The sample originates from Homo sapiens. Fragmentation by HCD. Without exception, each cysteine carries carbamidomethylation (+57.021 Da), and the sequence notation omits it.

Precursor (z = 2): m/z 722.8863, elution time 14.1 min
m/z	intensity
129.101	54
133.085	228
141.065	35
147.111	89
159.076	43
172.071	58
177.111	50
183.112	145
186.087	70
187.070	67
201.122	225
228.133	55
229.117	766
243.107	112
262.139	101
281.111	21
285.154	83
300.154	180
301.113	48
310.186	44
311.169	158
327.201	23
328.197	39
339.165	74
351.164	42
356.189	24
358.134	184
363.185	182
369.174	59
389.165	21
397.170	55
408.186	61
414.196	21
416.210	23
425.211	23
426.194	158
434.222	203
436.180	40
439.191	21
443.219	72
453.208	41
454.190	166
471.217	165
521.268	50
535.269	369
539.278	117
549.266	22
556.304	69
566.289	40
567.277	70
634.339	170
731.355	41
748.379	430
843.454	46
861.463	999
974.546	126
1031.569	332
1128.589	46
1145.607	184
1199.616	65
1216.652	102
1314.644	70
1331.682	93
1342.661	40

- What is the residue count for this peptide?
  14 residues in total.

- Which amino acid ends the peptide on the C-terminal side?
  Lysine, symbol K.

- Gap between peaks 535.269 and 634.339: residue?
  The spacing of 99.070 matches valine (V), whose residue mass is 99.068.

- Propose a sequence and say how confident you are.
  * IDANGILNVTATDK - confident

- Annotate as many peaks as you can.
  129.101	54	y1-H2O
133.085	228	unassigned
141.065	35	unassigned
147.111	89	y1
159.076	43	DA-CO internal
172.071	58	NG internal
177.111	50	unassigned
183.112	145	unassigned
186.087	70	AN internal
187.070	67	DA internal
201.122	225	a2
228.133	55	LN internal
229.117	766	b2
243.107	112	ANG internal
262.139	101	y2
281.111	21	unassigned
285.154	83	NGI internal
300.154	180	b3
301.113	48	DAN internal
310.186	44	unassigned
311.169	158	unassigned
327.201	23	LNV internal
328.197	39	unassigned
339.165	74	unassigned
351.164	42	unassigned
356.189	24	ANGI internal
358.134	184	DANG internal
363.185	182	y3
369.174	59	unassigned
389.165	21	TATD internal
397.170	55	b4-NH3
408.186	61	unassigned
414.196	21	b4
416.210	23	y4-H2O
425.211	23	unassigned
426.194	158	unassigned
434.222	203	y4
436.180	40	unassigned
439.191	21	unassigned
443.219	72	a5
453.208	41	b5-H2O
454.190	166	b5-NH3
471.217	165	b5
521.268	50	unassigned
535.269	369	y5
539.278	117	unassigned
549.266	22	unassigned
556.304	69	unassigned
566.289	40	b6-H2O
567.277	70	b6-NH3
634.339	170	y6
731.355	41	y7-NH3
748.379	430	y7
843.454	46	y8-H2O
861.463	999	y8
974.546	126	y9
1031.569	332	y10
1128.589	46	y11-NH3
1145.607	184	y11
1199.616	65	y12-NH3
1216.652	102	y12
1314.644	70	y13-NH3
1331.682	93	y13
1342.661	40	unassigned

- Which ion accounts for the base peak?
  At m/z 861.463: y8, corresponding to the last 8 residues (LNVTATDK), charge 1+.

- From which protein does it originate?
  Heat shock 70 kDa protein 1-like (HSPA1L, P34931), residues 482 to 495 (not unique: other genes encoding it, 2).

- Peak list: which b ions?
  b2, b3, b4 and b5.

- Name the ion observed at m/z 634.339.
  For m/z 634.339, the assignment is y6: the last 6 residues (VTATDK), charge 1+.